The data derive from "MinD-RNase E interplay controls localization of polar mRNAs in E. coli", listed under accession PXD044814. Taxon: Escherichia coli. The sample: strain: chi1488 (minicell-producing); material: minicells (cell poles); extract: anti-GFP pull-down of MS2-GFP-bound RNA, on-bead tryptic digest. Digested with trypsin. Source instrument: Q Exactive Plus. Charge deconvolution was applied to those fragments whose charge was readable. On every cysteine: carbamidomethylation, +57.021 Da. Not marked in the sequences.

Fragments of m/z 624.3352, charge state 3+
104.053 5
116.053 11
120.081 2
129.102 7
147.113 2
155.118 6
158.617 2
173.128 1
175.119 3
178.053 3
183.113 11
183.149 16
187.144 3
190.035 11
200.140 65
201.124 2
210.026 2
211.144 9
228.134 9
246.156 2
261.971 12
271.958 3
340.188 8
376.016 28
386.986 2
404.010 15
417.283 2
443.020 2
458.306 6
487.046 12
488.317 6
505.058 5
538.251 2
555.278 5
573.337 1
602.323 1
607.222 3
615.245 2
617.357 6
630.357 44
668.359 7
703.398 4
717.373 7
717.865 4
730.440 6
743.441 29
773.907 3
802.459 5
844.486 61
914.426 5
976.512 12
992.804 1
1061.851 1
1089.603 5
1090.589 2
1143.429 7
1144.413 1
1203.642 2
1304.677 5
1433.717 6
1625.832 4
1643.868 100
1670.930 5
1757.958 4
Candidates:
  NLPIETNIMDLEAAKAK [99%]
Mods: none
Formula: C81H139N21O27S
Calculated monoisotopic mass: 1869.9870 Da
Bond coverage: 12 of 16
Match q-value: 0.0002
Protein: Alanine--tRNA ligase (alaS, Q8X3W8)
Protein positions: 623-639
Order not fixed by the main ion series: N1-L2, M9-D10, A14-A16
Peak identities:
1643.868: y15
200.140: a2
183.149: int LP-CO
976.512: y9
228.134: b2
211.144: int LP
340.188: int PIE
717.373: y13++
129.102: y1-H2O
668.359: b6
730.440: y7
1433.717: y13
617.357: y6
488.317: y5
104.053: immonium M
555.278: int PIETN
1304.677: y12
1089.603: y10
1625.832: y15-H2O
773.907: y14++
417.283: y4
201.124: y2-NH3
147.113: y1
1203.642: y11
602.323: y11++